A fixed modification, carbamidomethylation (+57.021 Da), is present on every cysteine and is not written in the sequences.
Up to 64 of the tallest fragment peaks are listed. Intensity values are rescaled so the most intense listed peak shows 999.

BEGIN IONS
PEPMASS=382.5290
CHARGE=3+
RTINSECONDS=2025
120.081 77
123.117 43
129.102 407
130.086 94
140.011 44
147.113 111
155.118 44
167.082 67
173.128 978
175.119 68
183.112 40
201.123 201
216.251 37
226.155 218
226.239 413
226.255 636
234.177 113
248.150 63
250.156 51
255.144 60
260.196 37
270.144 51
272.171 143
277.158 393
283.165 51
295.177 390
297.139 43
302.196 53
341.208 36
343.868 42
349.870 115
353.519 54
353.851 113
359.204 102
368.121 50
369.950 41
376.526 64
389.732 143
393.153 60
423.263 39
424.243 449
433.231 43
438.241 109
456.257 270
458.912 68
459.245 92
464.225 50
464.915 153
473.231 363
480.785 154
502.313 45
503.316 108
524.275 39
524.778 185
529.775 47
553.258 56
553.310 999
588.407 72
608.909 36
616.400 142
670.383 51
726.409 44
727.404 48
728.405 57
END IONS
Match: SLS(ph)PKPPSPR (prob. 0.99)
Modifications: phosphorylation on S3 | Elemental formula: C47H81N14O17P | Calculated mass: 1144.5642 Da | Intensity explained: 55% | Bonds covered: 9 of 9 | Precursor neutral mass: 1144.565 Da | Order not fixed by the main ion series: none
Assignments: y1 = 175.12; y2 = 272.17; y3 = 359.20; y4 = 456.26; y5 = 553.31; y5²⁺ = 277.16; y6²⁺ = 341.21; y7²⁺ = 389.73; y8²⁺ = 473.23; y9²⁺ = 529.78; y9³⁺ = 353.52; b2 = 201.12; b3 = 368.12; b5²⁺ = 297.14; y2-NH3 = 255.14; y8-H3PO4²⁺ = 424.24; y8-H2O²⁺ = 464.23; y9-H3PO4²⁺ = 480.79; b2-H2O = 183.11; b3-H3PO4 = 270.14; b5-H3PO4²⁺ = 248.15; a2 = 173.13; p-H3PO4³⁺ = 349.87; p-H2O³⁺ = 376.53; internal-PK = 226.16; internal-S(ph)PK = 393.15

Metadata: The sample analysed here came from Arabidopsis thaliana. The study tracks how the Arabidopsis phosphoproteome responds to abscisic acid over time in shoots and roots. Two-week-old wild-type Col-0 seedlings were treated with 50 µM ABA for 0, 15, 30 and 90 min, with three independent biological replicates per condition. Recorded for this sample: strain: Col-0; genotype: wild type; material: root; treatment: abscisic acid (ABA); dose: 50 µM; time: 0 min; extract: phosphopeptide enrichment (HAMMOC). Proteolytic enzyme: trypsin. Run on Q Exactive, fragmented with HCD.